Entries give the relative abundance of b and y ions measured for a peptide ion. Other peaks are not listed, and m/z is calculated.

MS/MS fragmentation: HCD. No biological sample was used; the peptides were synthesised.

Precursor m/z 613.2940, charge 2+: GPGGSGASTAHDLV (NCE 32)
• [498.212,100] "b12^2+"
• [155.081,57] "b2"
• [1071.506,54] "y12"
• [212.103,39] "b3"
• [483.256,38] "y4"
• [870.432,36] "y9"
• [269.124,32] "b4"
• [584.783,31] "y13^2+"
• [957.464,23] "y10"
• [554.755,22] "b13^2+"
• [742.373,21] "y7"
• [356.156,19] "b5"
• [1014.485,19] "y11"
• [440.699,11] "b11^2+"
• [554.293,11] "y5"
• [813.410,11] "y8"
• [655.341,9] "y6"
• [880.391,9] "b11"
• [995.418,8] "b12"
• [231.170,7] "y2"
• [413.178,6] "b6"
• [118.086,4] "y1"
• [484.215,3] "b7"
• [571.247,3] "b8"
• [346.197,1] "y3"

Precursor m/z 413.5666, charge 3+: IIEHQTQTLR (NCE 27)
• [563.304,100] "y9^2+"
• [442.241,96] "y7^2+"
• [506.762,52] "y8^2+"
• [746.416,40] "y6"
• [618.357,35] "y5"
• [389.251,26] "y3"
• [517.309,18] "y4"
• [175.119,13] "y1"
• [227.175,12] "b2"
• [883.474,8] "y7"
• [288.203,7] "y2"
• [493.277,2] "b4"
• [311.171,1] "b5^2+"
• [373.711,1] "y6^2+"
• [621.336,1] "b5"
• [722.383,1] "b6"

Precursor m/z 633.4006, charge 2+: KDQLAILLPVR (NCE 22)
• [597.408,100] "y5"
• [781.529,90] "y7"
• [710.492,87] "y6"
• [1137.699,74] "y10"
• [371.240,68] "y3"
• [556.309,62] "b5"
• [669.393,62] "b6"
• [484.324,59] "y4"
• [895.561,53] "b8"
• [782.477,44] "b7"
• [1022.672,39] "y9"
• [244.129,34] "b2"
• [485.272,33] "b4"
• [894.614,30] "y8"
• [175.119,25] "y1"
• [372.188,12] "b3"
• [1091.682,10] "b10"

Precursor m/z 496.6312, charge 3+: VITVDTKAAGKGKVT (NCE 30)
• [638.367,100] "y13^2+"
• [587.843,27] "y12^2+"
• [213.160,20] "b2"
• [538.309,18] "y11^2+"
• [694.909,13] "y14^2+"
• [480.795,12] "y10^2+"
• [731.441,9] "y8"
• [629.350,8] "b6"
• [478.774,7] "b10^2+"
• [635.380,6] "b13^2+"
• [660.404,6] "y7"
• [314.207,4] "b3"
• [430.272,4] "y9^2+"
• [589.367,4] "y6"
• [120.066,3] "y1"
• [404.250,3] "y4"
• [859.536,3] "y9"
• [1075.611,3] "y11"
• [219.134,2] "y2"
• [956.541,2] "b10"
• [684.914,1] "b14^2+"
• [960.584,1] "y10"

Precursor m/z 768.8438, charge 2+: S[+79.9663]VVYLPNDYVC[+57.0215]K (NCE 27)
• [895.398,100] "y7"
• [1171.545,46] "y9"
• [366.142,37] "b3"
• [1008.482,34] "y8"
• [529.206,11] "b4"
• [267.074,9] "b2"
• [307.143,5] "y2"
• [448.203,5] "y7^2+"
• [504.745,4] "y8^2+"
• [569.275,4] "y4"
• [1270.614,4] "y10"
• [406.212,3] "y3"
• [147.113,2] "y1"
• [635.810,2] "y10^2+"
• [684.302,2] "y5"
• [798.345,2] "y6"
• [642.290,1] "b5"